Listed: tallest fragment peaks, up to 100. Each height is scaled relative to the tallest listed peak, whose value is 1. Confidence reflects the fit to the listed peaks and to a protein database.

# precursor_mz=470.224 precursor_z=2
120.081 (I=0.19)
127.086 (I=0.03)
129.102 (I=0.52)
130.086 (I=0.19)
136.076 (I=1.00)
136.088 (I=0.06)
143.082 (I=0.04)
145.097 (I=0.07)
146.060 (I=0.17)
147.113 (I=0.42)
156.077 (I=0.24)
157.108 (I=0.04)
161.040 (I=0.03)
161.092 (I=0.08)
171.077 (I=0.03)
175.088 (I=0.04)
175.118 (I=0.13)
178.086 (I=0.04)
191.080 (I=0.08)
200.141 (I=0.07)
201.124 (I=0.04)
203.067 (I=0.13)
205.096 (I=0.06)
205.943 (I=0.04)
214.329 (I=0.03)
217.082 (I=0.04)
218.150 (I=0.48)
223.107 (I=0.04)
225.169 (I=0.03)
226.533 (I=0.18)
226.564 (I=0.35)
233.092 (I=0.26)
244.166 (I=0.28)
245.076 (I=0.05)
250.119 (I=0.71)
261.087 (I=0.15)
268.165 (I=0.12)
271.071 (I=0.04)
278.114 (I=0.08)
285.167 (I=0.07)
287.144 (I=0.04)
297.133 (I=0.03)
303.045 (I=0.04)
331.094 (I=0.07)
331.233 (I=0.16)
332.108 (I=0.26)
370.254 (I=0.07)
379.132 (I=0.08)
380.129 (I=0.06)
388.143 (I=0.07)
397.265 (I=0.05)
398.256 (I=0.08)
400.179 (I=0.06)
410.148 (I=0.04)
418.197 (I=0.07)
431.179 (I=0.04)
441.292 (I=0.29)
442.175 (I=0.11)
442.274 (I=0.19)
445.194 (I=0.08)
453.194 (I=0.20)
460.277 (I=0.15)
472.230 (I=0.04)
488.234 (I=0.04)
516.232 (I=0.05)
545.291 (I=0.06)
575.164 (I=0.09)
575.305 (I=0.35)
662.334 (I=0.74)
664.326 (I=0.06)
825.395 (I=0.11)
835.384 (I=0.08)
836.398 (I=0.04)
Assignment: NYSDELAK
Assignment confidence: 99%
Other contenders: nothing close
Modifications: none
Formula: C40H62N10O16
Calculated mass: 938.4345 Da
Precursor neutral mass: 938.433 Da
Order not shown by the fragments: none
Interpreted peaks: Y immonium at 136.076; y6 at 662.334; a2 at 250.119; y1-H2O at 129.102; y2 at 218.150; y1 at 147.113; y5 at 575.305; internal SDE at 332.108; y1-NH3 at 130.086; y3 at 331.233; y4 at 460.277; b2-NH3 at 261.087; internal SD at 203.067; y7 at 825.395; b2 at 278.114; internal SDEL at 445.194; y2-H2O at 200.141; internal DE at 245.076; internal DE-CO at 217.082; y2-NH3 at 201.124

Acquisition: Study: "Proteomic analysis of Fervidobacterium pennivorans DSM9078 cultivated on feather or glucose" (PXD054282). This one is from Fervidobacterium pennivorans DSM 9078. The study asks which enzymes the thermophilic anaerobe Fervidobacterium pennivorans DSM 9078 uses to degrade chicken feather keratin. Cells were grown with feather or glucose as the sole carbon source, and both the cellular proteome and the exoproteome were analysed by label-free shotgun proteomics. Recorded for this sample: strain: DSM 9078; genome: CP003260. Proteins were cut into peptides with trypsin. These spectra were measured on Orbitrap Exploris 480.